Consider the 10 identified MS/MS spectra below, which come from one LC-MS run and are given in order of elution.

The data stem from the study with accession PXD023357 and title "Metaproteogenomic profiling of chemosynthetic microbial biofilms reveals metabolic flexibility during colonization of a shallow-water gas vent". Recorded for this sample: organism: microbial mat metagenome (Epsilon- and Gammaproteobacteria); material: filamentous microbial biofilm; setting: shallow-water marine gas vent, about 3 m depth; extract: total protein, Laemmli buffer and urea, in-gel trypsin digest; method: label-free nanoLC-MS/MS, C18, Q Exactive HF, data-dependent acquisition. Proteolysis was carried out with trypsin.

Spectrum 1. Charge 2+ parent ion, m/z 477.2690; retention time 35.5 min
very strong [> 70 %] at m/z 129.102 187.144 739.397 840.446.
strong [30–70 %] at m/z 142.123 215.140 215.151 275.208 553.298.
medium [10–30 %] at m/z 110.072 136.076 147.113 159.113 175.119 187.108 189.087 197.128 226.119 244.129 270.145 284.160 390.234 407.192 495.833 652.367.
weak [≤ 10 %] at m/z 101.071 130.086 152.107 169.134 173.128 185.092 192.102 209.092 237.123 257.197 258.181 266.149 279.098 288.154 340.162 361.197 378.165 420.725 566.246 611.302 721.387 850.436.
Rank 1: ITSVYDKK, almost certain
Mass error: +0.5 ppm
Cleavages seen: 7 of 7
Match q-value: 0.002
Residues the ladder does not order: none
What each peak is: 147.11 [y1] | 275.21 [y2] | 390.23 [y3] | 553.30 [y4] | 652.37 [y5] | 739.40 [y6] | 840.45 [y7] | 420.73 [y7++] | 215.14 [b2] | 129.10 [y1-H2O] | 130.09 [y1-NH3] | 257.20 [y2-H2O] | 258.18 [y2-NH3] | 721.39 [y6-H2O] | 361.20 [y6-H2O++] | 197.13 [b2-H2O] | 284.16 [b3-H2O] | 187.14 [a2] | 159.11 [SV-CO internal] | 187.11 [SV internal] | 189.09 [TS internal] | 244.13 [DK internal] | 270.15 [TSV-H2O internal] | 279.10 [YD internal] | 288.15 [TSV internal] | 378.17 [VYD internal] | 407.19 [YDK internal] | 136.08 [Imm-Y]

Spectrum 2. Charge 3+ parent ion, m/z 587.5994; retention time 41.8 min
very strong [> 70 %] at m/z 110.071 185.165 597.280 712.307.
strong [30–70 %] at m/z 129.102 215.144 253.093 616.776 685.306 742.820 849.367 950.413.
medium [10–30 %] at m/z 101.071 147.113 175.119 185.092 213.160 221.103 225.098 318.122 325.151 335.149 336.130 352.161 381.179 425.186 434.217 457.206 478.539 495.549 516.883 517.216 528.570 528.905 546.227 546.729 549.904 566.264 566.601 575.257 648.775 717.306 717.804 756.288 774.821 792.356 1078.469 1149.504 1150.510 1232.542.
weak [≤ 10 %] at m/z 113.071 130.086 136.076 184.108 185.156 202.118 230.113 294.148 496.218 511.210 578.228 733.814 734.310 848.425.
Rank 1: IVDHM[+15.9949]AQTHDYVC[+57.0215]R, almost certain
Mass error: -0.4 ppm
Cleavages seen: 13 of 13
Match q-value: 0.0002
Residues the ladder does not order: none
What each peak is: 175.12 [y1] | 335.15 [y2] | 434.22 [y3] | 597.28 [y4] | 712.31 [y5] | 849.37 [y6] | 425.19 [y6++] | 950.41 [y7] | 1078.47 [y8] | 1149.50 [y9] | 575.26 [y9++] | 648.78 [y10++] | 717.31 [y11++] | 478.54 [y11+++] | 774.82 [y12++] | 516.88 [y12+++] | 549.90 [y13+++] | 213.16 [b2] | 318.12 [y2-NH3] | 1232.54 [y10-CH4SO] | 616.78 [y10-CH4SO++] | 685.31 [y11-CH4SO++] | 742.82 [y12-CH4SO++] | 848.43 [b8-CH4SO] | 185.17 [a2] | 566.26 [precursor-CH4SO+++] | 202.12 [QT-CO internal] | 225.10 [DH-CO internal] | 230.11 [QT internal] | 253.09 [DH internal] | 352.16 [VDH internal] | 101.07 [Imm-Q] | 110.07 [Imm-H] | 136.08 [Imm-Y] | 517.22 [y12+++ M+1] | 566.60 [precursor-CH4SO+++ M+1] | 717.80 [y11++ M+1] | 1150.51 [y9 M+1]

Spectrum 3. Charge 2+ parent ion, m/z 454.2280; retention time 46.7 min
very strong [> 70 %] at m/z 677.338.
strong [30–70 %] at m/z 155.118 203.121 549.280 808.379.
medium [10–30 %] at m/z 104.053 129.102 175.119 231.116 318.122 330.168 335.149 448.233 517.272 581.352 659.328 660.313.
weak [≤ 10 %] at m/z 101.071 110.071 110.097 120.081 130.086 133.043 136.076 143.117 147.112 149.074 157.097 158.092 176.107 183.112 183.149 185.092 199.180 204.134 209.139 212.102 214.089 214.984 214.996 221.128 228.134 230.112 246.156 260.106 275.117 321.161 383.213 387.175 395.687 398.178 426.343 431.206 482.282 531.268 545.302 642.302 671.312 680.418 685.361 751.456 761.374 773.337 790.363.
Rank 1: VMQTLC[+57.0215]R, almost certain
Mass error: -0.1 ppm
Cleavages seen: 6 of 6
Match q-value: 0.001
Residues the ladder does not order: none
What each peak is: 175.12 [y1] | 335.15 [y2] | 448.23 [y3] | 549.28 [y4] | 677.34 [y5] | 808.38 [y6] | 231.12 [b2] | 158.09 [y1-NH3] | 318.12 [y2-NH3] | 431.21 [y3-NH3] | 531.27 [y4-H2O] | 659.33 [y5-H2O] | 660.31 [y5-NH3] | 330.17 [y5-H2O++] | 790.36 [y6-H2O] | 395.69 [y6-H2O++] | 203.12 [a2] | 212.10 [QT-H2O internal] | 230.11 [QT internal] | 260.11 [MQ internal] | 101.07 [Imm-Q] | 104.05 [Imm-M] | 133.04 [Imm-C(cam)]

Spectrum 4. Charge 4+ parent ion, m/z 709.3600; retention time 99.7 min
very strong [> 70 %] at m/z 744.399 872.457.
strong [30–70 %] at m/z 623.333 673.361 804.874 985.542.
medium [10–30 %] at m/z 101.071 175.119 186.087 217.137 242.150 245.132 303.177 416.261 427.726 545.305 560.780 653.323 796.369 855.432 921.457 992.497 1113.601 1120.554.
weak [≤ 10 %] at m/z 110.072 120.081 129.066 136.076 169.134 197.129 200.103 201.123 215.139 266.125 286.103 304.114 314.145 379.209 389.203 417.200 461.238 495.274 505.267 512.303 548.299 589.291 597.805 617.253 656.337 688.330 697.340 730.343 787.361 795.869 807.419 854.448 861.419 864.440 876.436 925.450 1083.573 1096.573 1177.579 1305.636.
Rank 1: IMIHQPSGGAQGQSTDIQIQAQEIQR, almost certain
Mass error: -1.1 ppm
Cleavages seen: 20 of 25
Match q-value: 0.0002
Residues the ladder does not order: I1-M2, I3-H4, P6-S7, S14-D16
What each peak is: 175.12 [y1] | 303.18 [y2] | 416.26 [y3] | 545.31 [y4] | 673.36 [y5] | 744.40 [y6] | 872.46 [y7] | 985.54 [y8] | 1113.60 [y9] | 245.13 [b2] | 495.27 [b4] | 623.33 [b5] | 807.42 [b7] | 864.44 [b8] | 921.46 [b9] | 461.24 [b9++] | 992.50 [b10] | 1120.55 [b11] | 560.78 [b11++] | 1177.58 [b12] | 589.29 [b12++] | 1305.64 [b13] | 653.32 [b13++] | 804.87 [b16++] | 861.42 [b17++] | 925.45 [b18++] | 656.34 [y5-NH3] | 854.45 [y7-H2O] | 855.43 [y7-NH3] | 427.73 [y7-H2O++] | 1096.57 [y9-NH3] | 548.30 [y9-H2O++] | 688.33 [b14-NH3++] | 795.87 [b16-H2O++] | 796.37 [b16-NH3++] | 217.14 [a2] | 129.07 [GA internal] | 186.09 [QG internal] | 200.10 [AQ internal] | 242.15 [IQ internal] | 266.13 [HQ internal] | 286.10 [STD-H2O internal] | 304.11 [STD internal] | 314.15 [QGQ internal] | 379.21 [IHQ internal] | 417.20 [STDI internal] | 101.07 [Imm-Q] | 110.07 [Imm-H]

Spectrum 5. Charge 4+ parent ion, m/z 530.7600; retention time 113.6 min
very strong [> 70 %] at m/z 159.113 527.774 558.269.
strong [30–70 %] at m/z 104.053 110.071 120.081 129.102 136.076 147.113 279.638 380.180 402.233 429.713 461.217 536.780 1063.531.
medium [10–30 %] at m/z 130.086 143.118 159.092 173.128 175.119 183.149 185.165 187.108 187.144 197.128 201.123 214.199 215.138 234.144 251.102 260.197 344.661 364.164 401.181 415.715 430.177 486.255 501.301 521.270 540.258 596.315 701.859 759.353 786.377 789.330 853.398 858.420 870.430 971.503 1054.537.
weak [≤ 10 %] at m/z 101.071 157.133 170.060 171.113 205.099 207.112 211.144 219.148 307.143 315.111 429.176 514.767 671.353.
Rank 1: HGLNHEAVITMMDLPPGC[+57.0215]K, almost certain
Mass error: +4.5 ppm
Cleavages seen: 12 of 18
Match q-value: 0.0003
Residues the ladder does not order: H1-E6
What each peak is: 147.11 [y1] | 307.14 [y2] | 364.16 [y3] | 461.22 [y4] | 558.27 [y5] | 279.64 [y5++] | 671.35 [y6] | 786.38 [y7] | 344.66 [b6++] | 759.35 [b7] | 380.18 [b7++] | 858.42 [b8] | 429.71 [b8++] | 971.50 [b9] | 486.26 [b9++] | 536.78 [b10++] | 129.10 [y1-H2O] | 130.09 [y1-NH3] | 1054.54 [b10-H2O] | 527.77 [b10-H2O++] | 143.12 [GL-CO internal] | 171.11 [GL internal] | 183.15 [LP-CO internal] | 187.14 [IT-CO internal] | 197.13 [IT-H2O internal] | 211.14 [LP internal] | 215.14 [IT internal] | 315.11 [PGC[+57.0215] internal] | 104.05 [Imm-M] | 110.07 [Imm-H]

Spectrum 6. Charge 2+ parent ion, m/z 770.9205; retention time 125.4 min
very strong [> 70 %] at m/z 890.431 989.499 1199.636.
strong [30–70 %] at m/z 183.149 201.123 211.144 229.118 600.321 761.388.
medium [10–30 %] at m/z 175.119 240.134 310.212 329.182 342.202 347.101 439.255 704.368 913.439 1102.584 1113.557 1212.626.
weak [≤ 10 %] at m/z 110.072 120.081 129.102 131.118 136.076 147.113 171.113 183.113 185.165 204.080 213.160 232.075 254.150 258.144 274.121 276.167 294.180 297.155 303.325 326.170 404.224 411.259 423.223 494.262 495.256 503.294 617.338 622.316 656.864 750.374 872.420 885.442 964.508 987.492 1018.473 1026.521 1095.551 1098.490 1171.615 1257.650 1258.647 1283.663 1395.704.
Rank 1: DLLPIVEGSNVQTR, almost certain
Mass error: +0.5 ppm
Cleavages seen: 12 of 13
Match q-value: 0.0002
Residues the ladder does not order: D1-L2
What each peak is: 175.12 [y1] | 276.17 [y2] | 404.22 [y3] | 503.29 [y4] | 617.34 [y5] | 704.37 [y6] | 761.39 [y7] | 890.43 [y8] | 989.50 [y9] | 495.26 [y9++] | 1102.58 [y10] | 1199.64 [y11] | 600.32 [y11++] | 656.86 [y12++] | 229.12 [b2] | 342.20 [b3] | 439.26 [b4] | 872.42 [y8-H2O] | 201.12 [a2] | 411.26 [a4] | 183.15 [LP-CO internal] | 185.17 [IV-CO internal] | 211.14 [LP internal] | 213.16 [IV internal] | 310.21 [PIV internal] | 329.18 [VQT internal]

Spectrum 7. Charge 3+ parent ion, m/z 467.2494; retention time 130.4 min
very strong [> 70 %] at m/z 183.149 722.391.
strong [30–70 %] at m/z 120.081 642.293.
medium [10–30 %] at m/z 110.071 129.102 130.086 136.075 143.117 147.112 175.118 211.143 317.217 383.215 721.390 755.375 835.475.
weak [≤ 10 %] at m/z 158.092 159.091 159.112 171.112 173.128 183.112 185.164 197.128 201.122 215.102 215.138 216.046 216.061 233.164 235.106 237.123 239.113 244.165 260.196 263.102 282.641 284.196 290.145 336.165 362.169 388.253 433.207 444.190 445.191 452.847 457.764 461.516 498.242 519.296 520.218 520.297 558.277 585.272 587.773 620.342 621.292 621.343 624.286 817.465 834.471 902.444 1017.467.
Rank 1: LGLVDFIGSDAHR, almost certain
Mass error: +0.6 ppm
Cleavages seen: 10 of 12
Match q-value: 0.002
Residues the ladder does not order: L1-G2, A11-H12
What each peak is: 175.12 [y1] | 383.22 [y3] | 498.24 [y4] | 585.27 [y5] | 642.29 [y6] | 755.38 [y7] | 902.44 [y8] | 1017.47 [y9] | 171.11 [b2] | 284.20 [b3] | 158.09 [y1-NH3] | 624.29 [y6-H2O] | 143.12 [a2] | 362.17 [VDF internal] | 433.21 [DFIG internal] | 110.07 [Imm-H] | 120.08 [Imm-F]

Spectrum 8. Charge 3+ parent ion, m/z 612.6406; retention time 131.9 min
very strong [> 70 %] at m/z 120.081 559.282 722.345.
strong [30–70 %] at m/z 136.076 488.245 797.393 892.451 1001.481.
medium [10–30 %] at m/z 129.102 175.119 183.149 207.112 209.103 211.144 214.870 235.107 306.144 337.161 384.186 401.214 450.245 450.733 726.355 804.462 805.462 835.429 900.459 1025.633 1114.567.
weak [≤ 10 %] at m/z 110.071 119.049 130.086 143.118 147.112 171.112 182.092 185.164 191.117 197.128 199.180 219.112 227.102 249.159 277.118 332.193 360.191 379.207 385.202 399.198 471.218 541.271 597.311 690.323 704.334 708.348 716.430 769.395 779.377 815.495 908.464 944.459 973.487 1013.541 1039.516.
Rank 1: AHQIFEAFGLYASPER, almost certain
Mass error: -0.1 ppm
Cleavages seen: 13 of 15
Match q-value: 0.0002
Residues the ladder does not order: A1-H2, P14-E15
What each peak is: 175.12 [y1] | 401.21 [y3] | 488.25 [y4] | 559.28 [y5] | 722.35 [y6] | 835.43 [y7] | 892.45 [y8] | 1039.52 [y9] | 209.10 [b2] | 337.16 [b3] | 450.25 [b4] | 597.31 [b5] | 726.36 [b6] | 797.39 [b7] | 399.20 [b7++] | 944.46 [b8] | 1001.48 [b9] | 1114.57 [b10] | 384.19 [y3-NH3] | 471.22 [y4-NH3] | 541.27 [y5-H2O] | 704.33 [y6-H2O] | 708.35 [b6-H2O] | 779.38 [b7-H2O] | 769.40 [a7] | 973.49 [a9] | 143.12 [GL-CO internal] | 171.11 [GL internal] | 191.12 [AF-CO internal] | 207.11 [YA-CO internal] | 219.11 [AF internal] | 227.10 [PE internal] | 235.11 [YA internal] | 277.12 [FE internal] | 379.21 [HQI internal] | 110.07 [Imm-H] | 120.08 [Imm-F] | 136.08 [Imm-Y]

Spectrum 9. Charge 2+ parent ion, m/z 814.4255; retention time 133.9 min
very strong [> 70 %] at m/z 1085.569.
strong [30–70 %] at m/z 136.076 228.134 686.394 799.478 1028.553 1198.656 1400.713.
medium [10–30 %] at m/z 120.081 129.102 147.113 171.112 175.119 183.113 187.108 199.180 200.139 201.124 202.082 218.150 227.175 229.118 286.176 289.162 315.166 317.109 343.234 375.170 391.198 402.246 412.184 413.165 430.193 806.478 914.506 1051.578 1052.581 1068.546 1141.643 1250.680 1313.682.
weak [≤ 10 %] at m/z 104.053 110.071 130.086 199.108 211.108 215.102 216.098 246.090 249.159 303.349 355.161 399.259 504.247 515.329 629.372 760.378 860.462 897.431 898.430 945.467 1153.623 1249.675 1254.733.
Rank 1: INSDLGNDLGNLLNR, almost certain
Mass error: +2.4 ppm
Cleavages seen: 13 of 14
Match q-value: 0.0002
Residues the ladder does not order: I1-N2
What each peak is: 175.12 [y1] | 289.16 [y2] | 402.25 [y3] | 515.33 [y4] | 629.37 [y5] | 686.39 [y6] | 799.48 [y7] | 914.51 [y8] | 1028.55 [y9] | 1085.57 [y10] | 1198.66 [y11] | 1313.68 [y12] | 1400.71 [y13] | 228.13 [b2] | 315.17 [b3] | 430.19 [b4] | 1068.55 [y10-NH3] | 211.11 [b2-NH3] | 412.18 [b4-H2O] | 413.17 [b4-NH3] | 200.14 [a2] | 171.11 [LG internal] | 199.18 [LL-CO internal] | 201.12 [DL-CO internal] | 202.08 [NS internal] | 227.18 [LL internal] | 229.12 [DL internal] | 317.11 [NSD internal]

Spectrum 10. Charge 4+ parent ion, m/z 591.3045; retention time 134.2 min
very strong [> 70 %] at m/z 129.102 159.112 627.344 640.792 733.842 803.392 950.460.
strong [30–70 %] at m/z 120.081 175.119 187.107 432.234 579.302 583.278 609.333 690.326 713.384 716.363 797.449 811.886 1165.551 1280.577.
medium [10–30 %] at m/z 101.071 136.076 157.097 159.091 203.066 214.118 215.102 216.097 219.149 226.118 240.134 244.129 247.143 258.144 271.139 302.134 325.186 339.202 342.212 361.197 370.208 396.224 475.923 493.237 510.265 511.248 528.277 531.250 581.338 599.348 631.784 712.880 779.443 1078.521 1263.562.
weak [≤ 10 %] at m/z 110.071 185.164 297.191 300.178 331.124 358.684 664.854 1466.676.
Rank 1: EKGVNVIGVSVDSQFSHFAWR, almost certain
Mass error: +1.0 ppm
Cleavages seen: 17 of 20
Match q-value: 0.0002
Residues the ladder does not order: E1-K2, G3-N5
What each peak is: 175.12 [y1] | 361.20 [y2] | 432.23 [y3] | 579.30 [y4] | 716.36 [y5] | 358.68 [y5++] | 803.39 [y6] | 950.46 [y7] | 1078.52 [y8] | 1165.55 [y9] | 583.28 [y9++] | 1280.58 [y10] | 640.79 [y10++] | 690.33 [y11++] | 1466.68 [y12] | 733.84 [y12++] | 811.89 [y14++] | 258.14 [b2] | 528.28 [b5] | 627.34 [b6] | 797.45 [b8] | 531.25 [y8-NH3++] | 631.78 [y10-H2O++] | 240.13 [b2-H2O] | 396.22 [b4-H2O] | 510.27 [b5-H2O] | 511.25 [b5-NH3] | 609.33 [b6-H2O] | 779.44 [b8-H2O] | 599.35 [a6] | 129.10 [GV-CO internal] | 157.10 [GV internal] | 159.11 [VS-CO internal] | 187.11 [VS internal] | 203.07 [DS internal] | 214.12 [VN internal] | 215.10 [VD internal] | 216.10 [SQ internal] | 226.12 [GVS-H2O internal] | 244.13 [GVS internal] | 271.14 [GVN internal] | 302.13 [SVD internal] | 331.12 [DSQ internal] | 370.21 [GVNV internal] | 101.07 [Imm-Q] | 110.07 [Imm-H] | 120.08 [Imm-F] | 159.09 [Imm-W]